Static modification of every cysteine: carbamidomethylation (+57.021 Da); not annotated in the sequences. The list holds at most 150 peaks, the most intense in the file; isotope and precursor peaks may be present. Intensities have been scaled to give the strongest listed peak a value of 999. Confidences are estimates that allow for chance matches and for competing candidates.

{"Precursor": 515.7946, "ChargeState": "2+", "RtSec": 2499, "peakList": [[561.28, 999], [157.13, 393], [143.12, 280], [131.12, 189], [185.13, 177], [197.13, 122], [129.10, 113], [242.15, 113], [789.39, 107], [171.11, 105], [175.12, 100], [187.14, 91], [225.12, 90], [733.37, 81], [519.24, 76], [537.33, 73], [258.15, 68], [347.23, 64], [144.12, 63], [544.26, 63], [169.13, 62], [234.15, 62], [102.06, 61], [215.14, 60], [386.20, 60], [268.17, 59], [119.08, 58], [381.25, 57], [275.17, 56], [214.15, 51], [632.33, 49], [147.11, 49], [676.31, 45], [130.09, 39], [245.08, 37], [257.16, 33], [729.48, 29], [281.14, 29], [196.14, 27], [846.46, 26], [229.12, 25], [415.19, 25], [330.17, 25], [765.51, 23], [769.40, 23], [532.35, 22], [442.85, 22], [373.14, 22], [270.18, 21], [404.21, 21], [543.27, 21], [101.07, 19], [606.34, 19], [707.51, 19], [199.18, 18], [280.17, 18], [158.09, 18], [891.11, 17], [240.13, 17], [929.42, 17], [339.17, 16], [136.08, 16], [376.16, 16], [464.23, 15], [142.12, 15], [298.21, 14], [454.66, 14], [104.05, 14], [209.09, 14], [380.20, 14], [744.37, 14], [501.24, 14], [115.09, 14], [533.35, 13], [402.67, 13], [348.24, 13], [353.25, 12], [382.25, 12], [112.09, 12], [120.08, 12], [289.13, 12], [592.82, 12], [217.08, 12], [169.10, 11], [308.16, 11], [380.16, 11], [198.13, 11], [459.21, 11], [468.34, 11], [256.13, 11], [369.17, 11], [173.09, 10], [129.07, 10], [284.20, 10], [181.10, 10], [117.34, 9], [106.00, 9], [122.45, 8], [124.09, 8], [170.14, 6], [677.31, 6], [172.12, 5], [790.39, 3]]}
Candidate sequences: {"ALLTLDEQK": 0.99}
Modified residues: none; Formula: C45H79N11O16; Explained intensity: 28%; Cleavages seen: 7 of 8; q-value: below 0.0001; From protein: Ribose-5-phosphate isomerase A (rpiA, A0A0B7H081); Residues: 3-11
What each peak is:
- 101.07: immonium Q
- 102.06: immonium E
- 129.10: y1-18
- 130.09: y1-17
- 147.11: y1
- 157.13: a2
- 185.13: b2
- 257.16: y2-18
- 258.15: y2-17
- 275.17: y2
- 298.21: b3
- 330.17: int. TLD
- 373.14: int. DEQ
- 381.25: b4-18
- 382.25: b4-18 13C
- 386.20: y3-18
- 404.21: y3
- 459.21: int. TLDE
- 501.24: y4-18
- 519.24: y4
- 632.33: y5
- 733.37: y6
- 846.46: y7
Another precursor seems to contribute: IQLDPASMR (2+), giving y1 175.12, b2 242.15, y4 464.23, y5 561.28, y6 676.31, y7 789.39

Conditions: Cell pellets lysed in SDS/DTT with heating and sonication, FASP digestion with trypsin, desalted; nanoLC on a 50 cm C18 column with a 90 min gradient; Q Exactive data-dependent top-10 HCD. Experimental condition: material: cell pellet. Protein digestion was performed with trypsin. Note that the instrument was Q Exactive.